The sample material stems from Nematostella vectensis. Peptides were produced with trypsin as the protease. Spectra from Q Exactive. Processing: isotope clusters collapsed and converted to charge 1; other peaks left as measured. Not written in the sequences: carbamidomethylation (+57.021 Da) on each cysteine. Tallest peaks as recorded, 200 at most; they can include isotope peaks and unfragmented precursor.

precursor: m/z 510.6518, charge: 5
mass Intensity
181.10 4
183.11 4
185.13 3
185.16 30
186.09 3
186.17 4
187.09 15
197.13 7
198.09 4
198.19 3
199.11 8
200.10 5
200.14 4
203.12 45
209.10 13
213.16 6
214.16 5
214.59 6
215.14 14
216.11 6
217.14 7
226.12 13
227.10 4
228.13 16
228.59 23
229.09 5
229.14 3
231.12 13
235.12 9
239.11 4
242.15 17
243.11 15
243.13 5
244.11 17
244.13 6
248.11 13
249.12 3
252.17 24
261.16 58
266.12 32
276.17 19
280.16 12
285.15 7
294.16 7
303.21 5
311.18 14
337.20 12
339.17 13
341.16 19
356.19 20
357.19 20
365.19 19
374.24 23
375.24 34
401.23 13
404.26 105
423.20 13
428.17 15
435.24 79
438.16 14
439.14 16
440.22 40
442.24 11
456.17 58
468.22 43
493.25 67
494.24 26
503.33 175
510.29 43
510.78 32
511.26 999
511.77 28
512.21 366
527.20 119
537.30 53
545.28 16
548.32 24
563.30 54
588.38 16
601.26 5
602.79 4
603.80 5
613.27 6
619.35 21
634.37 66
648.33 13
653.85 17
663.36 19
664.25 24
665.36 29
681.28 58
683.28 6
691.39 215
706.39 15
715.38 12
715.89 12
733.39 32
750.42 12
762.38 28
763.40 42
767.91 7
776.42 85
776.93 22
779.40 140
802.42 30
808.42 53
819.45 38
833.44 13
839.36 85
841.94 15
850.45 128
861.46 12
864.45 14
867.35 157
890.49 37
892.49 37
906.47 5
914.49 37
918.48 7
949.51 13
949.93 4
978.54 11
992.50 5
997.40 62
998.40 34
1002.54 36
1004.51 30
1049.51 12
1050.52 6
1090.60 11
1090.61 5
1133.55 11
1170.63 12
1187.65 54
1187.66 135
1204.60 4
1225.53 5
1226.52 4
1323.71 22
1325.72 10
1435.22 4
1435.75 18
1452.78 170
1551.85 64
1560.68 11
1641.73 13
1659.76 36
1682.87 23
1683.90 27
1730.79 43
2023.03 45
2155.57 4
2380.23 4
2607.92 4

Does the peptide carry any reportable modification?
No, none.

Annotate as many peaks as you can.
303.21 → y2 +RK
404.26 → y3 +T
503.33 → y4 +V
252.17 → y4(2+)
634.37 → y5 +M
691.39 → y6 +G
819.45 → y7 +Q
890.49 → y8 +A
1090.60 → y10 +TV
1187.66 → y11 +P
442.24 → y12(3+) +H
1452.78 → y14 +GA
1551.85 → y15 +V
776.42 → y15(2+)
1682.87 → y16 +M
841.94 → y16(2+)
2023.03 → y19 +PGW
456.17 → b4
228.59 → b4(2+)
527.20 → b5 +A
681.28 → b7 +PG
867.35 → b8 +W
1225.53 → b12
613.27 → b12(2+)
1560.68 → b15 +HPT
1659.76 → b16 +V
1730.79 → b17 +A
337.20 → y6-H2O(2+)
802.42 → y7-NH3
401.23 → y7-H2O(2+)
1170.63 → y11-NH3
653.85 → y12-H2O(2+)
1435.75 → y14-NH3
767.91 → y15-NH3(2+)
833.44 → y16-NH3(2+)
438.16 → b4-H2O
1641.73 → b16-H2O
949.93 → b19-NH3(2+)
428.17 → a4
839.36 → a8
181.10 → PT-H2O internal
186.09 → QG internal
199.11 → PT internal
200.10 → AQ internal
203.12 → MV-CO internal
209.10 → HA internal
216.11 → GW-CO internal
226.12 → APG internal
228.13 → VGA internal
231.12 → MV internal
235.12 → HP internal
239.11 → TH internal
244.11 → GW internal
266.12 → GAH internal
341.16 → PGW internal
356.19 → VAQG internal
365.19 → VGAH internal
435.24 → HPTV internal
229.09 → b4(2+) isotope
229.14 → VGA internal isotope

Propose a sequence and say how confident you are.
CGTHAPGWMVGAHPTVAQGMVTRK
Match probability: 0.99